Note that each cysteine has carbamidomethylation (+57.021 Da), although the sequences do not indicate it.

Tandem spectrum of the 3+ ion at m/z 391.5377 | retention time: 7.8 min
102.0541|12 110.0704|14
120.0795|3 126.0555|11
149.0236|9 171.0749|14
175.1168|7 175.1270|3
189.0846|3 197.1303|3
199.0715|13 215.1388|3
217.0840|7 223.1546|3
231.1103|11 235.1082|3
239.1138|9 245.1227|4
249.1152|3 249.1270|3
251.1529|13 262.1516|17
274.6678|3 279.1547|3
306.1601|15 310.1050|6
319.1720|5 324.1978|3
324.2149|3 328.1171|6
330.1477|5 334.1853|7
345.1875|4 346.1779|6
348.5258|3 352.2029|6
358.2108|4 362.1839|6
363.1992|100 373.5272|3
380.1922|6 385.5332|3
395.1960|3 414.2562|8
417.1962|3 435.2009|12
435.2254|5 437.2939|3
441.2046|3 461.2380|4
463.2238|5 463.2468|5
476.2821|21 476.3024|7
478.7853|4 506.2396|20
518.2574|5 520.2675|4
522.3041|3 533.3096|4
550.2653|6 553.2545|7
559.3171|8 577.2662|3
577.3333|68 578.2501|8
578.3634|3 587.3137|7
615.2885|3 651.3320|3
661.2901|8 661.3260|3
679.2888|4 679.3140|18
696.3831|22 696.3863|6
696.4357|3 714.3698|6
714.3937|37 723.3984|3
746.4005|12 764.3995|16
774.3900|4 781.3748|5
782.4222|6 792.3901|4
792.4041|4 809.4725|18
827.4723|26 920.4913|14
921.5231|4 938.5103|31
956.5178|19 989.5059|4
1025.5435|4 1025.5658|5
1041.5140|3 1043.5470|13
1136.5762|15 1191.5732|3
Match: ESELHTITSR
Probability correct: 99%
PTMs: none; Mass error: +6.8 ppm; Matched intensity: 59%; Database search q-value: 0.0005; Observed mass: 1171.591 Da
Assignments:
y3	363.20
y5	577.33
y6	714.39
y8-H2O	938.51
y7	827.47
y6-H2O	696.38
y4	476.28
y8	956.52
b6-H2O	679.31
y7-H2O	809.47
y2	262.15
imm H	110.07
y9	1043.55
b2-H2O	199.07
internal LH	251.15
a1	102.05
internal HT	239.11
b5-H2O	578.25
y5-H2O	559.32
y1	175.12
b2	217.08
b3-H2O	328.12
internal ELH	380.19
internal ELH-H2O	362.18
y3-NH3	346.18
b7-H2O	792.39
y2-NH3	245.12
y3-H2O	345.19
y9-H2O	1025.54
a2	189.08
internal TI	215.14
internal LH-CO	223.15
internal TI-H2O	197.13
b4-H2O	441.20
precursor-H2O+++	385.53

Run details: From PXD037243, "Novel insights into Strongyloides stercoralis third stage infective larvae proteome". The sample was prepared from Strongyloides stercoralis. The sample: material: infective third-stage larvae (iL3); time: 3 days agar plate culture; extract: RapiGest SF in TEAB lysate, tryptic digest. The digest was prepared with trypsin. Instrument for these spectra: TripleTOF 5600.